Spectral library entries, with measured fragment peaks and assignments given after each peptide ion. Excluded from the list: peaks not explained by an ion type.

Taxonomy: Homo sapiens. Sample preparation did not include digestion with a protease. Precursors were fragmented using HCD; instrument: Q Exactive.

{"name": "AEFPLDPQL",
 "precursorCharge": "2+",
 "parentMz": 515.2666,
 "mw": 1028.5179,
 "mass": [84.045, 86.097, 101.071, 102.055, 120.081, 132.102, 173.092, 201.087, 242.151, 243.134, 340.187, 348.156, 357.213, 472.241, 673.318, 682.377],
 "ab": [15.4, 100.0, 15.2, 8.9, 78.3, 62.1, 32.3, 56.5, 7.5, 12.6, 24.7, 8.0, 47.0, 10.9, 9.0, 16.2],
 "label": ["E-18 immonium", "L/I immonium", "Q immonium", "E immonium", "F immonium", "y1", "a2", "b2", "y2-18", "y2-17", "y3-17", "b3", "y3", "y4", "b6", "y6"]}
Match probability: 0.99